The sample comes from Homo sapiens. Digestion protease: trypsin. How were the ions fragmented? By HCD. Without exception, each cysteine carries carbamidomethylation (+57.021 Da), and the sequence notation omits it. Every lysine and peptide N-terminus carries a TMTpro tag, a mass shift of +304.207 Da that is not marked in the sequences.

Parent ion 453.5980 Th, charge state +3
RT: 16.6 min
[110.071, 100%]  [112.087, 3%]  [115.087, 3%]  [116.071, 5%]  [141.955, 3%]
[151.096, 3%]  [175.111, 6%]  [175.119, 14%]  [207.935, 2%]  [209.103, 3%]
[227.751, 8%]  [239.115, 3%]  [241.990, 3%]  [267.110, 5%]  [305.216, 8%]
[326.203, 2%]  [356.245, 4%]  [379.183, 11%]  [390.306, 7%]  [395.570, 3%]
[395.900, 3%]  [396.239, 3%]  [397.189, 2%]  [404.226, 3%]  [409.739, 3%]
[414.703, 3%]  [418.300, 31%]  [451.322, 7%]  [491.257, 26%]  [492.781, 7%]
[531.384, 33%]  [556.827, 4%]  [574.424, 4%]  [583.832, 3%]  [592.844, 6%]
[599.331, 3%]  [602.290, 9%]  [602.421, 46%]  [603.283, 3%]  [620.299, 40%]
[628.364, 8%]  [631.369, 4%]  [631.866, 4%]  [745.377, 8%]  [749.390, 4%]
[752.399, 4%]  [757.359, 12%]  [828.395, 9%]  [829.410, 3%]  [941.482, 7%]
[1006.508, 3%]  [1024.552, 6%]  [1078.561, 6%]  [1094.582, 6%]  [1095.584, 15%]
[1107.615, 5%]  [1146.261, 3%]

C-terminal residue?
That is arginine (R).

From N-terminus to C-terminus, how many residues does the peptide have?
Length: 9 residues.

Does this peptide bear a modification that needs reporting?
None to report.

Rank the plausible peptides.
LLAHESTQR, 0.99

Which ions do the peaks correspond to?
110.07 -> immonium H, 112.09 -> immonium R-NH3, 175.12 -> y1, 209.10 -> internal AH, 239.12 -> internal HE-CO, 267.11 -> internal HE, 305.22 -> tag ion, 379.18 -> y6^2, 390.31 -> a1, 404.23 -> y3, 414.70 -> y7^2, 418.30 -> b1, 491.26 -> y4, 531.38 -> b2, 574.42 -> a3, 583.83 -> b8-H2O^2, 602.29 -> y5-H2O, 602.42 -> b3, 620.30 -> y5, 757.36 -> y6, 828.40 -> y7, 941.48 -> y8

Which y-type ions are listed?
y1, y3, y4, y5, y6, y7 and y8.

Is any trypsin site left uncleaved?
None present.

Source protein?
Cadherin EGF LAG seven-pass G-type receptor 2 (CELSR2, Q9HCU4), residues 2084 to 2092.

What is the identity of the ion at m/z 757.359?
mz=757.359; ion=y6; description=the last 6 residues (HESTQR), charge 1+